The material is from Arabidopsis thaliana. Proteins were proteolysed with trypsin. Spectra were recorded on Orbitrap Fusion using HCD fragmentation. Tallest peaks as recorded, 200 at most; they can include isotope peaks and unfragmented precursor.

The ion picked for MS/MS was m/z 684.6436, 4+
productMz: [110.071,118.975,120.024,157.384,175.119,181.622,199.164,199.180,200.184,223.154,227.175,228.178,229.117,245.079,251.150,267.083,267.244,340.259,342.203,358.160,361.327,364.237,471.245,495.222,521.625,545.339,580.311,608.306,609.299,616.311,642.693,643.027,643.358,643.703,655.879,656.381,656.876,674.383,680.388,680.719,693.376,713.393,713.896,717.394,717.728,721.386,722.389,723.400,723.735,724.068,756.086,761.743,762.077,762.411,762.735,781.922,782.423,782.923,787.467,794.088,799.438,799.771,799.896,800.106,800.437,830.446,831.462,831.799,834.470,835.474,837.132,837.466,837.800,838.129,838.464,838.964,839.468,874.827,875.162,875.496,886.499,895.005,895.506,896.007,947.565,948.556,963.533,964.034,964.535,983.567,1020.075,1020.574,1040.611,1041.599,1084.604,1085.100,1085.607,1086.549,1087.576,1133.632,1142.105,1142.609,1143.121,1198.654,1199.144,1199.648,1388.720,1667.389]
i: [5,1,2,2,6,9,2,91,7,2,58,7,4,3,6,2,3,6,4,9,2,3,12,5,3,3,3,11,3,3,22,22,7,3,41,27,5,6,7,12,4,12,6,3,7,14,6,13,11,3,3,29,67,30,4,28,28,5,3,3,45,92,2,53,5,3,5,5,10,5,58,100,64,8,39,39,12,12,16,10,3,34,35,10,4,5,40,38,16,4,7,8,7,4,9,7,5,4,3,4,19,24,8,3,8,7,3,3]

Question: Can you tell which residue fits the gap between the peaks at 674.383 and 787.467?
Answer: The gap equals 113.084 and corresponds to leucine or isoleucine (L/I), which has a residue mass of 113.084.

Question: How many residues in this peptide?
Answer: Residue count: 24.

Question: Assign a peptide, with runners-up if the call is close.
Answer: LLIIDEIHLLHDNRGPVLESIVAR (prob. 99%)

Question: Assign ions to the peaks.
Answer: immonium H = 110.071, y1 = 175.119, a2 = 199.180, a2 isotope = 200.184, internal IH-28 = 223.154, b2 = 227.175, b2 isotope = 228.178, internal ID = 229.117, internal DE = 245.079, internal IH = 251.150, b3 = 340.259, internal IID = 342.203, internal IDE = 358.160, internal IIDE = 471.245, internal DEIH = 495.222, y5 = 545.339, y17^3 = 642.693, y17^3 isotope = 643.027, y17^3 2nd isotope = 643.358, y12^2 = 655.879, y12^2 isotope = 656.381, y12^2 2nd isotope = 656.876, y6 = 674.383, y18^3 = 680.388, y18^3 isotope = 680.719, y13^2 = 713.393, y13^2 isotope = 713.896, y19^3 = 723.400, y19^3 isotope = 723.735, y19^3 2nd isotope = 724.068, y20^3 = 761.743, y20^3 isotope = 762.077, y20^3 2nd isotope = 762.411, y14^2 = 781.922, y14^2 isotope = 782.423, y14^2 2nd isotope = 782.923, y7 = 787.467, y21^3 = 799.438, y21^3 isotope = 799.771, y21^3 2nd isotope = 800.106, y21^3 3rd isotope = 800.437, y22^3 = 837.132, y22^3 isotope = 837.466, y22^3 2nd isotope = 837.800, y22^3 3rd isotope = 838.129, y23^3 = 874.827, y23^3 isotope = 875.162, y23^3 2nd isotope = 875.496, y16-17^2 = 886.499, y16^2 = 895.005, y16^2 isotope = 895.506, y16^2 2nd isotope = 896.007, y17^2 = 963.533, y17^2 isotope = 964.034, y17^2 2nd isotope = 964.535, y18^2 = 1020.075, y18^2 isotope = 1020.574, y10 = 1040.611, y19^2 = 1084.604, y19^2 isotope = 1085.100, y19^2 2nd isotope = 1085.607, y20^2 = 1142.105, y20^2 isotope = 1142.609, y21^2 = 1198.654

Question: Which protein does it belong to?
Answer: DExH-box ATP-dependent RNA helicase DExH12 (BRR2A, Q9SYP1), residues 635 to 658; the same sequence is also encoded elsewhere (other genes: 3).